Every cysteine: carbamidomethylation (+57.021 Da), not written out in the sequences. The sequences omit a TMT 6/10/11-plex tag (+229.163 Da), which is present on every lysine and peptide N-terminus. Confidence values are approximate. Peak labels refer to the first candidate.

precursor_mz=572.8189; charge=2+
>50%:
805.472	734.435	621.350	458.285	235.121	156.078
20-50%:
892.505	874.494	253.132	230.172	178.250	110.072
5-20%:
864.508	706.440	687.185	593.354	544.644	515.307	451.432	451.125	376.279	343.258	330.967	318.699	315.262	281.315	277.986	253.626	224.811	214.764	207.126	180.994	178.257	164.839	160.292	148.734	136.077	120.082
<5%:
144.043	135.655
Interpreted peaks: [(156.078, "y_1"), (253.132, "y_2"), (343.258, "b_1"), (458.285, "b_2"), (621.350, "b_3"), (734.435, "b_4"), (805.472, "b_5"), (892.505, "b_6"), (235.121, "y_2-H2O"), (874.494, "b_6-H2O"), (315.262, "a_1"), (593.354, "a_3"), (706.440, "a_4"), (864.508, "a_6"), (110.072, "Imm-H"), (136.077, "Imm-Y"), (230.172, "cleaved tag")]
Possible peptides:
#1 LDYLASPH: 99%
Molecular formula: C50[13C]4H82N11[15N]O15
Mass error: +9.2 ppm
Intensity explained: 79%
Bonds covered: 7 of 7
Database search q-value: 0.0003
Organism: Desulfitobacterium hafniense
Neutral mass: 1143.623 Da
Residues whose order the peaks leave open: none

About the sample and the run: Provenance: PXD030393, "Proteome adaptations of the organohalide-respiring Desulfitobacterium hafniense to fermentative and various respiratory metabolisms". Material from Desulfitobacterium hafniense DCB-2 was analysed. Recorded for this sample: strain: DCB-2; material: cells; extract: OFF-Gel peptide fraction; fraction: 03. Digestion enzyme: trypsin. The fragmentation method was HCD, and the measurements were made on Orbitrap Fusion Lumos.